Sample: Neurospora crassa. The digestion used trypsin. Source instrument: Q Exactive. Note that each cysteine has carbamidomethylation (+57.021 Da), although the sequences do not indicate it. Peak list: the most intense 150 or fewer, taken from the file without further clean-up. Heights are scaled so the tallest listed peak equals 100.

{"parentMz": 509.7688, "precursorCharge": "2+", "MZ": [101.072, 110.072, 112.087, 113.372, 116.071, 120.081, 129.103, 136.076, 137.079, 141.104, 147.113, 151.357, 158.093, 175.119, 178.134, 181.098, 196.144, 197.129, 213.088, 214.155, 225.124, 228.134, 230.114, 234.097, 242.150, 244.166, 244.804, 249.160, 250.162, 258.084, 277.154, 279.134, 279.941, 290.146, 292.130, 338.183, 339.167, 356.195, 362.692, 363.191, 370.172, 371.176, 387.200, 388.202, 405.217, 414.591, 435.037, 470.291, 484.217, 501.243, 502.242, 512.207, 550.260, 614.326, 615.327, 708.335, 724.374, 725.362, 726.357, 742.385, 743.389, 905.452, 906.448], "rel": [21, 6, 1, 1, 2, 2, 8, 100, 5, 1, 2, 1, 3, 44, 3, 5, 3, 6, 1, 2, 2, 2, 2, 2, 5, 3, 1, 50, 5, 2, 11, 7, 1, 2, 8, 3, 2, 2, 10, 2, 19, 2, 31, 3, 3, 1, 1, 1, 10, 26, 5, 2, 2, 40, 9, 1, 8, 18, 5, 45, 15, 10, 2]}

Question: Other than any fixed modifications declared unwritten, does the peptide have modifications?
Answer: None.

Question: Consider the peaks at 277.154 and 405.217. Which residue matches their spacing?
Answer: The difference is 128.063, which corresponds to glutamine (Q), residue mass 128.059.

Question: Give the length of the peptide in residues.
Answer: Peptide length = 8 residues.

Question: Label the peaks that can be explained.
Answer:
mz,ion
175.12,y1 +R
290.15,y2 +D
387.20,y3 +P
501.24,y4 +N
614.33,y5 +L
742.39,y6 +Q
905.45,y7 +Y
277.15,b2 +LY
405.22,b3 +Q
158.09,y1-NH3
370.17,y3-NH3
484.22,y4-NH3
724.37,y6-H2O
725.36,y6-NH3
362.69,y6-H2O++
249.16,a2
213.09,PD internal
214.16,QL-CO internal
228.13,LN internal
242.15,QL internal
292.13,YQ internal
356.20,QLN internal
101.07,Imm-Q
112.09,Imm-R-NH3
136.08,Imm-Y
137.08,Imm-Y M+1
250.16,a2 M+1
363.19,y6-H2O++ M+1
371.18,y3-NH3 M+1
388.20,y3 M+1
502.24,y4 M+1
615.33,y5 M+1
743.39,y6 M+1
906.45,y7 M+1

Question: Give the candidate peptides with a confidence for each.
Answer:
#1 LYQLNPDR: confident

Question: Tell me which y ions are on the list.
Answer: y1, y2, y3, y4, y5, y6 and y7.

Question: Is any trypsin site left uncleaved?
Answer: None were missed.

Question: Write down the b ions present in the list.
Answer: b2 and b3.